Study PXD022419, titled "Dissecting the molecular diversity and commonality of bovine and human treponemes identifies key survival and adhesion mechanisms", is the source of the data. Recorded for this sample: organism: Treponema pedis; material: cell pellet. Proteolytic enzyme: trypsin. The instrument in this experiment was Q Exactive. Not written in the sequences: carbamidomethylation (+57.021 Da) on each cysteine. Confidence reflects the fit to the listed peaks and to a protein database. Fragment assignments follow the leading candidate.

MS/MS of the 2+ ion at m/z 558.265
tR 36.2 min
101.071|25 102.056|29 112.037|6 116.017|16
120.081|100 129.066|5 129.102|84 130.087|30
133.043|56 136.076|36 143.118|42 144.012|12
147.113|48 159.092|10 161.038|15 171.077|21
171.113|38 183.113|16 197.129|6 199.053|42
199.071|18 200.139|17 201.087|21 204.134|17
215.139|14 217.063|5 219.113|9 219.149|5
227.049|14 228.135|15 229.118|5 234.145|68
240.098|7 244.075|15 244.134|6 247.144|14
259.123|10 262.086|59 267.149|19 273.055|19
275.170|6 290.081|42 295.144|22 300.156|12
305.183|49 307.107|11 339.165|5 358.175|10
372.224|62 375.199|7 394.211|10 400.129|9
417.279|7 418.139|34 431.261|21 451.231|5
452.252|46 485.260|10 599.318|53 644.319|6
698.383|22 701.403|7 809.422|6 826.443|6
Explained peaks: 101.071: immonium Q, 102.056: immonium E, 120.081: immonium F, 129.102: y1-H2O, 130.087: y1-NH3, 133.043: a1, 147.113: y1, 200.139: internal QV-CO, 219.113: internal FA, 219.149: internal VF-CO, 228.135: internal QV, 234.145: y2, 247.144: internal VF, 262.086: a2, 267.149: internal FF-CO, 290.081: b2, 295.144: internal FF, 305.183: y3, 394.211: internal VFF, 400.129: b3-H2O, 418.139: b3, 452.252: y4, 599.318: y5, 698.383: y6, 809.422: y7-NH3, 826.443: y7
Proposed peptide: CEQVFFASK
Reliability: 0.99
Intensity explained: 60%
From protein: prolyl oligopeptidase (TPE_0822, S5ZYW0)
Position in protein: 422-430
Order not fixed by the main ion series: C1-E2